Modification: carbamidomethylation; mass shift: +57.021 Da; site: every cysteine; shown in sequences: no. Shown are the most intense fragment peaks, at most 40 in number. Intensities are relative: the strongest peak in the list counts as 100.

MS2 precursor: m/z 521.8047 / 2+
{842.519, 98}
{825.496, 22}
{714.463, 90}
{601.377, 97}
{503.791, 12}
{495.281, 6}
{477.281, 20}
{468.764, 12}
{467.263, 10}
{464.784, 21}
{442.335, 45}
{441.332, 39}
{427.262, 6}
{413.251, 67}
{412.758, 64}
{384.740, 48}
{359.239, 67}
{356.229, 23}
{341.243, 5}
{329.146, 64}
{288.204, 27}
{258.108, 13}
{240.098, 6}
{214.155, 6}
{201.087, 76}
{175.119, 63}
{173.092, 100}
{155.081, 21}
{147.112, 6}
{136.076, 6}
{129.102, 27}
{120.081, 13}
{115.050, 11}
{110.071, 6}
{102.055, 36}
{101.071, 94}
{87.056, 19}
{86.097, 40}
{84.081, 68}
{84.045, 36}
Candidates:
#1 AEQLK[+114.0429]ALR, 0.99
Modifications: a diglycine remnant of ubiquitin on K5 | Calculated monoisotopic mass: 1041.5931 Da | Explained intensity: 70% | Bond coverage: 6 of 7 | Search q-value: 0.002 | Source protein: Unconventional myosin-Ig (Myo1g, Q5SUA5) | Organism: Mus musculus | Observed mass: 1041.595 Da | Cleavage: one end was not made by the enzyme
Matched peaks: 84.045: imm. E-H2O | 86.097: imm. L/I | 101.071: imm. Q | 102.055: imm. E | 173.092: a2 | 175.119: y1 | 201.087: b2 | 240.098: int EQ-H2O | 258.108: int EQ | 288.204: y2 | 329.146: b3 | 356.229: int LK[+114.0429] | 359.239: y3 | 413.251: y6-NH3 2+ | 477.281: y7-H2O 2+ | 601.377: y4 | 714.463: y5 | 825.496: y6-NH3 | 842.519: y6

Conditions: Species sampled: Mus musculus. Sample details: material: macrophages; treatment: interleukin-4; extract: K-ε-GG ubiquitin remnant peptide enrichment. The digesting enzyme was trypsin. Peptides were fragmented with HCD and the spectra were recorded on Q Exactive.